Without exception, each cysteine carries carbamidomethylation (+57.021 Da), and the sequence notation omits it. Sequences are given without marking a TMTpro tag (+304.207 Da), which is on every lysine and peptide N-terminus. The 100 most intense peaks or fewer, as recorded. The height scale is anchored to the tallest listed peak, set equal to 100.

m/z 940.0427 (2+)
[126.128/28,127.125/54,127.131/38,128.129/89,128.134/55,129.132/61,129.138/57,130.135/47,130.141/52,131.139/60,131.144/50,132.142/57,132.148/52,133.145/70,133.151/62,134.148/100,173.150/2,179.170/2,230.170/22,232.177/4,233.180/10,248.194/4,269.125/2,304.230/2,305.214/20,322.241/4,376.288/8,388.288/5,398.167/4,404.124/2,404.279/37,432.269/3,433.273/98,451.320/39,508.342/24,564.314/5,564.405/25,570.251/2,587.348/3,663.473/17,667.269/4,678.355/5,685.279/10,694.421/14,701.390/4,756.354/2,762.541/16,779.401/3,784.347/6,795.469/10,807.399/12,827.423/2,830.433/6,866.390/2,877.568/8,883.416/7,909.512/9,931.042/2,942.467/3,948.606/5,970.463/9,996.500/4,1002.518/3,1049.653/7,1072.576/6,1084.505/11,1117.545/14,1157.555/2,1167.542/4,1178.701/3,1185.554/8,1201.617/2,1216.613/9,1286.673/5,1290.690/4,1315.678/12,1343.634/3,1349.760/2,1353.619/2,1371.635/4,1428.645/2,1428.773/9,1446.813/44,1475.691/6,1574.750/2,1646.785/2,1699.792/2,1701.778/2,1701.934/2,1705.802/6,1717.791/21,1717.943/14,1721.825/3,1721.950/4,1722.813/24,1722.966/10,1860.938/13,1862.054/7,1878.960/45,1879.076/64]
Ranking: {"QPGNETADVVLK": "99%"}
PTMs: only the fixed ones | Formula: C70[13C]14H141N17[15N]4O26 | Theoretical neutral mass: 1878.0708 Da | Protein match: Prefoldin subunit 3 (VBP1, A0A9F2QZ83)
Fragment matches: y1 (451.32), y2 (564.41), y3 (663.47), y4 (762.54), y5 (877.57), y6 (948.61), y7 (1049.65), y8 (1178.70), y10 (1349.76), y11 (1446.81), b1 (433.27), b3 (587.35), b4 (701.39), b5 (830.43), b7 (1002.52), b8 (1117.55), b9 (1216.61), b10 (1315.68), b11 (1428.77), prec-H2O^2+ (931.04), prec (1879.08), internal PGN (269.13), internal PGNE (398.17), internal PGNETA (570.25), intact tag (305.21), reporter (126.13), reporter (127.13), reporter (127.13), reporter (128.13), reporter (128.13), reporter (129.13), reporter (129.14), reporter (130.14), reporter (130.14), reporter (131.14), reporter (131.14), reporter (132.14), reporter (132.15), reporter (133.15), reporter (133.15), reporter (134.15)

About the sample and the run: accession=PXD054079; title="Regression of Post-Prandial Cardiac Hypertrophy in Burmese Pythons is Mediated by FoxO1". This one is from Python bivittatus. Experimental condition: material: heart ventricle tissue; mixed: pooled feeding timepoints (TMT multiplex). Proteolytic enzyme: trypsin. Run on Q Exactive HF-X. Where isotope peaks gave a fragment's charge, it was converted to its singly charged m/z.